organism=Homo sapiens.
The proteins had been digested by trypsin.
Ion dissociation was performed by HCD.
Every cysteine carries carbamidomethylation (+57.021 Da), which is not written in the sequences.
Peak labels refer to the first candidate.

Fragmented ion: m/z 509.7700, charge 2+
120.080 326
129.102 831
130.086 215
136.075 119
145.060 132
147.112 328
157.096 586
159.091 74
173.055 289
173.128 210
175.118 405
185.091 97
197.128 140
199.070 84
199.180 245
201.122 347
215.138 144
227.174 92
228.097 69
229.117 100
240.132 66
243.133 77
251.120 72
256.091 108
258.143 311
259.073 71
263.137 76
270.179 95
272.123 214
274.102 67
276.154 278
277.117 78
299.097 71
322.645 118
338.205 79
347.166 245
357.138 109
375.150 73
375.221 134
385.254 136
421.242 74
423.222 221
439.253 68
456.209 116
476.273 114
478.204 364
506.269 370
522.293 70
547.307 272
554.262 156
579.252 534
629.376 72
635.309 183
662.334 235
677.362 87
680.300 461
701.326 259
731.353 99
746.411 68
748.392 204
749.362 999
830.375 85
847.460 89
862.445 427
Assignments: {"y1 +K": 147.112, "y2 +E": 276.154, "y3 +V": 375.221, "y4 +T": 476.273, "y5 +A": 547.307, "y6 +D": 662.334, "y7 +S": 749.362, "y8 +L": 862.445, "b1 +[Carbamyl]-L": 157.096, "b2 +L": 270.179, "y1-NH3": 130.086, "y2-H2O": 258.143, "y7-H2O": 731.353, "a1": 129.102, "internal SDA-H2O": 256.091, "internal SDA": 274.102, "internal SDAT": 375.150}
Possible peptides:
* [Carbamyl]-LLSDATVEK	0.99
PTMs: carbamylation on the N-terminus | Chemical formula: C43H75N11O17 | Error: -8.6 ppm | Intensity explained: 40% | Backbone bonds with an ion: 8 of 8 | Protein match: Protein FAM50A (FAM50A, Q14320) | Taxon: Homo sapiens